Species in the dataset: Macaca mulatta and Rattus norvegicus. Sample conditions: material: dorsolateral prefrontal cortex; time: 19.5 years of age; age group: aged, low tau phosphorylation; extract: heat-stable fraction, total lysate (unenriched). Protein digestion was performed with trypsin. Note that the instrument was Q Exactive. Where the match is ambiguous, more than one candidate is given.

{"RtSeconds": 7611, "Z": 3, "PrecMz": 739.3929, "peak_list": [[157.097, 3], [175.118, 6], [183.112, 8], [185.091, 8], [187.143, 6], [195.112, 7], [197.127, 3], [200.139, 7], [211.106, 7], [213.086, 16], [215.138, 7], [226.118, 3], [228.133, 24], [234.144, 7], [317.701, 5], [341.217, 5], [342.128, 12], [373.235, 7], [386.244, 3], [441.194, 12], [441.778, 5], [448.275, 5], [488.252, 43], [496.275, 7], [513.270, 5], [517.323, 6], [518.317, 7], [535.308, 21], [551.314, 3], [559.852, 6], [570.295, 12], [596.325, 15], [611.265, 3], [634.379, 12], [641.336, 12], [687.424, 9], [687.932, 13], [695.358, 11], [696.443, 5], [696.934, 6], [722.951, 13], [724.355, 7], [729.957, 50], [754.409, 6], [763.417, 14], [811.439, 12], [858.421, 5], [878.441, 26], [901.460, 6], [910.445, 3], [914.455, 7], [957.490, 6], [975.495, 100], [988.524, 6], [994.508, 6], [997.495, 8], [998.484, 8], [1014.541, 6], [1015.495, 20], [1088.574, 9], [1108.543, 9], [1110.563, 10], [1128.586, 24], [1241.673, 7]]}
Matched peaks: 185.091 (internal PD-28), 187.143 (internal TL-28), 197.127 (internal TL-18), 200.139 (a2), 211.106 (b2-17), 213.086 (internal PD), 215.138 (internal TL), 228.133 (b2), 234.144 (y2), 341.217 (b3), 342.128 (internal PDE), 441.194 (internal PDEV), 448.275 (y4), 488.252 (y9^2), 535.308 (y5), 634.379 (y6), 763.417 (y7), 878.441 (y8), 914.455 (b8), 957.490 (y9-18), 975.495 (y9), 997.495 (b9-18), 998.484 (b9-17), 1015.495 (b9), 1088.574 (y10), 1128.586 (b10), 1241.673 (b11)
Candidate sequences:
- LNLDNTKDTLLPDEVSTLSK (99%)
Modified residues: none | Elemental formula: C95H162N24O36 | Monoisotopic mass: 2215.1584 Da | Precursor mass error: -0.7 ppm | Bond coverage: 12 of 19 | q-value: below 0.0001 | Neutral mass: 2215.157 Da